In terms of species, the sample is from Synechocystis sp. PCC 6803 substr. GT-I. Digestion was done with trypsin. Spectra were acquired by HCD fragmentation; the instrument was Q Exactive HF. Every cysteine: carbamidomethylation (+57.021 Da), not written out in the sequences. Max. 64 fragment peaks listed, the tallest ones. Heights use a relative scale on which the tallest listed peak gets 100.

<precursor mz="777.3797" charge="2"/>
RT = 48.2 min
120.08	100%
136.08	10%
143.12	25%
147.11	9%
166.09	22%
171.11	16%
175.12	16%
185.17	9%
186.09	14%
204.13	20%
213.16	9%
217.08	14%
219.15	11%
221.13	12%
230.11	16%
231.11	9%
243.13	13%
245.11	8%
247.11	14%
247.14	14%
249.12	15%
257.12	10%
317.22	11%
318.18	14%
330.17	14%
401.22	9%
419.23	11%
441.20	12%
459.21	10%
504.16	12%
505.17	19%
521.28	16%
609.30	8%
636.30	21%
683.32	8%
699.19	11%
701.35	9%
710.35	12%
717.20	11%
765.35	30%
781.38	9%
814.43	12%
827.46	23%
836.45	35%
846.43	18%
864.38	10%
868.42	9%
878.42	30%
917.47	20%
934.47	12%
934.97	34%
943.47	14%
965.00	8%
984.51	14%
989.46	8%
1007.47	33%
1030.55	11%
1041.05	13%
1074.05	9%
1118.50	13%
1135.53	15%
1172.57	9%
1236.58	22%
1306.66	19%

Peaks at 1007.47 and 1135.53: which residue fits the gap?
The distance between the peaks is 128.06, which fits the residue mass of glutamine (Q), 128.06.

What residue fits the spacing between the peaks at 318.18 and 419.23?
Subtraction gives 101.05, which matches the residue mass of threonine (T) (101.05).

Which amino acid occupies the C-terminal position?
It is lysine (K).

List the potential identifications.
GLFTQELEDGM(ox)LGK, 99%

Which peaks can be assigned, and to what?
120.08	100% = immonium F
136.08	10% = none
143.12	25% = a2
147.11	9% = y1
166.09	22% = none
171.11	16% = b2
175.12	16% = none
185.17	9% = none
186.09	14% = none
204.13	20% = y2
213.16	9% = none
217.08	14% = none
219.15	11% = none
221.13	12% = internal FT-CO
230.11	16% = internal TQ
231.11	9% = internal FT-H2O
243.13	13% = internal EL
245.11	8% = none
247.11	14% = none
247.14	14% = none
249.12	15% = internal FT
257.12	10% = none
317.22	11% = y3
318.18	14% = b3
330.17	14% = none
401.22	9% = b4-H2O
419.23	11% = b4
441.20	12% = none
459.21	10% = none
504.16	12% = none
505.17	19% = none
521.28	16% = y5
609.30	8% = none
636.30	21% = y6
683.32	8% = y12-H2O++
699.19	11% = none
701.35	9% = y7-CH4SO
710.35	12% = none
717.20	11% = none
765.35	30% = y7
781.38	9% = none
814.43	12% = y8-CH4SO
827.46	23% = none
836.45	35% = none
846.43	18% = none
864.38	10% = none
868.42	9% = none
878.42	30% = y8
917.47	20% = none
934.47	12% = none
934.97	34% = none
943.47	14% = y9-CH4SO
965.00	8% = none
984.51	14% = none
989.46	8% = y9-H2O
1007.47	33% = y9
1030.55	11% = none
1041.05	13% = none
1074.05	9% = none
1118.50	13% = y10-NH3
1135.53	15% = y10
1172.57	9% = y11-CH4SO
1236.58	22% = y11
1306.66	19% = none

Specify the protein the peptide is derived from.
Porphobilinogen deaminase (hemC, P73660), residues 64 to 77.